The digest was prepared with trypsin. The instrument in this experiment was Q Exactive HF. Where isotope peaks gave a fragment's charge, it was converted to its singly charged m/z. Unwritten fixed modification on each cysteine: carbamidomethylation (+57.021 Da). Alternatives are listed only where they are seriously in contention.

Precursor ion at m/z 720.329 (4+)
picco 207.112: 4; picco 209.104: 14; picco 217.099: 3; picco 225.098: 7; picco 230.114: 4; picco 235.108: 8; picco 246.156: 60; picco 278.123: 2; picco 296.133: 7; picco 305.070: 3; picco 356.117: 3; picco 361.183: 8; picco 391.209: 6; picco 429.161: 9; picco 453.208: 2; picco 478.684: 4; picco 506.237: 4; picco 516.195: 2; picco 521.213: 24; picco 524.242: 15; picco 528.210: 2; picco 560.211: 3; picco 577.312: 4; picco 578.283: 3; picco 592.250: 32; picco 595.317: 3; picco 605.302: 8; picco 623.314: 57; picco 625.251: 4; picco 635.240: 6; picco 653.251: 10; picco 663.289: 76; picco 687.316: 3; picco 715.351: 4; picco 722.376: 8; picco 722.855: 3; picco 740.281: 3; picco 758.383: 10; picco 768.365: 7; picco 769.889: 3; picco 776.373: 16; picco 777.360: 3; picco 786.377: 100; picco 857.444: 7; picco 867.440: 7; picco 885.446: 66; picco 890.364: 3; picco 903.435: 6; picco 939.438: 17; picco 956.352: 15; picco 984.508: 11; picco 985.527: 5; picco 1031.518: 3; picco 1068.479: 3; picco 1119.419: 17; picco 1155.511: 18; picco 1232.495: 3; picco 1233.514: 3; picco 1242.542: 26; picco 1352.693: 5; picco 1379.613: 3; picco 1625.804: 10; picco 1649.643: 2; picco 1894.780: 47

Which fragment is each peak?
{"786.377": "b7", "663.289": "y6", "885.446": "b8", "246.156": "y2", "623.314": "b6", "1894.780": "y17", "592.250": "y5", "1242.542": "y11", "521.213": "y4", "1155.511": "y10", "939.438": "y8", "776.373": "y7", "524.242": "b5", "209.104": "b2", "984.508": "b9", "653.251": "int. PSEDSH", "758.383": "a7", "429.161": "int. PSED", "605.302": "b6-H2O", "361.183": "y3", "867.440": "b8-H2O", "296.133": "b3", "768.365": "b7-H2O", "225.098": "int. HS", "391.209": "b4-H2O", "506.237": "b5-H2O", "1379.613": "y12", "890.364": "y16-H2O²⁺", "1068.479": "y9", "595.317": "a6", "278.123": "b3-H2O", "453.208": "int. HSID", "516.195": "int. PSEDS"}

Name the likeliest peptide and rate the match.
AHSIDVYVVPSEDSHSSEYIAACDAR (confident)